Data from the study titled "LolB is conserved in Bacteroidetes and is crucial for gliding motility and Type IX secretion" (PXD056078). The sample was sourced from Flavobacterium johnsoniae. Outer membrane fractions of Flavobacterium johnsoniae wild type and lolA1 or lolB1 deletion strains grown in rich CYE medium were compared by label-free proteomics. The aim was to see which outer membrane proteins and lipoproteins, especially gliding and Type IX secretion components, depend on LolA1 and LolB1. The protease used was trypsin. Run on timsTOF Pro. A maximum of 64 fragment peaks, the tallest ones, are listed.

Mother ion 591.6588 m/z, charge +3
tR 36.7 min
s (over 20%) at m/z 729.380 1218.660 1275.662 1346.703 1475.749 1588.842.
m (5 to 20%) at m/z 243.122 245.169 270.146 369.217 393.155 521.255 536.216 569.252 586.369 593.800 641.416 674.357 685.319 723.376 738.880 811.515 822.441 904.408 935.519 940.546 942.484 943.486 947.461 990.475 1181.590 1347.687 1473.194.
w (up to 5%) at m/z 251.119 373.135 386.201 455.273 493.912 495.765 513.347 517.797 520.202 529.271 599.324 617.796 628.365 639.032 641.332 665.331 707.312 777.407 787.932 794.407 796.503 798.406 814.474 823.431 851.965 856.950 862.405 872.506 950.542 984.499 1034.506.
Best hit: ALLEAGDYEGLQRLPK
Chance of being right: 0.99
Modified residues: none | Elemental formula: C79H129N21O25 | Theoretical neutral mass: 1771.9468 Da | Matched intensity: 51% | Taxon: Flavobacterium johnsoniae | Precursor neutral mass: 1771.955 Da
Fragment ions:
373.135,internal EAGD
455.273,internal GLQR
513.347,y4
641.416,y5
665.331,y12-NH3++
729.380,y13-H2O++
811.515,y7
940.546,y8
1218.660,y10
1275.662,y11
1346.703,y12
1475.749,y13
1588.842,y14